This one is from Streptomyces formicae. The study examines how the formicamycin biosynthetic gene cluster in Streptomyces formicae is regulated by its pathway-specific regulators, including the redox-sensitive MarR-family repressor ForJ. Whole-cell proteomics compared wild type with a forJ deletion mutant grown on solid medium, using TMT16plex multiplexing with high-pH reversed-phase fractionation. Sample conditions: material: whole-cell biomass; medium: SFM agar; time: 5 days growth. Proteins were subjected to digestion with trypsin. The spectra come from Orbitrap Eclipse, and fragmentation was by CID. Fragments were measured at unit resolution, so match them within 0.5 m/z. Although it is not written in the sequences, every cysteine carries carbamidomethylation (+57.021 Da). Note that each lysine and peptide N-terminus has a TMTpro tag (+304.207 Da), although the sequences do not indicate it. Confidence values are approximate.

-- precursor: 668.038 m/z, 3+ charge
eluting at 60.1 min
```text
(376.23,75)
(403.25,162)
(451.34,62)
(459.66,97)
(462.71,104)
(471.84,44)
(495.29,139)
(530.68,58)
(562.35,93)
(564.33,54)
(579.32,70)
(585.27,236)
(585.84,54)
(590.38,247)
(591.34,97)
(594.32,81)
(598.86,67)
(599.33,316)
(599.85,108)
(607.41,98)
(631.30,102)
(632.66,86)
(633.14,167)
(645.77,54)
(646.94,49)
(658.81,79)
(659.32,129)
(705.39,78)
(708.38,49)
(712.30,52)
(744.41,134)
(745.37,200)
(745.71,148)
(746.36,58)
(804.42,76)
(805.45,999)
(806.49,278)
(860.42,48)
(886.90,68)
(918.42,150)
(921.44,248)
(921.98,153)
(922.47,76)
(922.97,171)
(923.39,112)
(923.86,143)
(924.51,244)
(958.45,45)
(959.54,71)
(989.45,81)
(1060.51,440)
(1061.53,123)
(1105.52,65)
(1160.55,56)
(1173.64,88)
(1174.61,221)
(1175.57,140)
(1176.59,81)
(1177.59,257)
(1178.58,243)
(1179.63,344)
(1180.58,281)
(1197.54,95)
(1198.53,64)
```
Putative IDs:
1. AGEGWLAAHPEQK | very strong, 99%
Modifications: only the fixed ones
Theoretical neutral mass: 2001.0929 Da
Explained intensity: 43%
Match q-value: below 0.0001
Source protein: Small RNA 2'-O-methyltransferase (KY5_6115, A0A291QI62)
Location: 241-253
Species: Streptomyces formicae
Observed mass: 2001.092 Da
Residues the ladder does not order: G2-L6, H9-P10
Assigned peaks:
mz,ion
376.23,b1
403.25,y4 2+ or b5 2+
451.34,y1
459.66,b6 2+
471.84,y5 2+
495.29,b7 2+
530.68,b8 2+
562.35,b3 or y2-NH3
579.32,y2
590.38,b9-H2O 2+ or y8-H2O 2+
599.33,y8 2+ or b9 2+
708.38,y3
805.45,y4 or b5
918.42,b6
924.51,y5-H2O
989.45,b7
1060.51,b8
1061.53,b8 isotope
1179.63,b9-H2O or y8-H2O
1197.54,b9 or y8